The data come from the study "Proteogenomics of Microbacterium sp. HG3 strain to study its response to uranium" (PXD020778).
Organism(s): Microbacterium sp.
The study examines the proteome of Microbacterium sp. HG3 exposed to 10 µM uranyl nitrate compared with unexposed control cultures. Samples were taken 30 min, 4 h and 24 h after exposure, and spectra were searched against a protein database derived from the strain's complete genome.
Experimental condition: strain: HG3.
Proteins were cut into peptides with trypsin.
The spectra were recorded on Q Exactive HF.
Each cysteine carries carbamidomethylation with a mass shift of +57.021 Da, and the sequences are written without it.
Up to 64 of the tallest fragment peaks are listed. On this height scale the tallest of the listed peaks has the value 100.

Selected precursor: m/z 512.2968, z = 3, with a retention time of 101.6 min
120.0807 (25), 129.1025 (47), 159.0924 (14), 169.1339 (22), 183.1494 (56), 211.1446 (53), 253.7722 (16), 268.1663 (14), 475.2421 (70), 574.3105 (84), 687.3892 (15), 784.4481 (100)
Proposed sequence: LGPVDAVVPLVGGWR
Posterior probability: 90%
Runners-up: none
Mods: none
Chemical formula: C72H115N19O18
Precursor mass error: +1.2 ppm
Share of listed intensity explained: 79%
Neutral mass: 1533.869 Da
Residues the ladder does not order: L1-P3, V4-V8, G12-R15
Fragment ions: 159.09 [Imm-W]; 183.15 [int PL-CO]; 211.14 [int PL]; 268.17 [b3]; 475.24 [y4]; 574.31 [y5]; 687.39 [y6]; 784.45 [y7]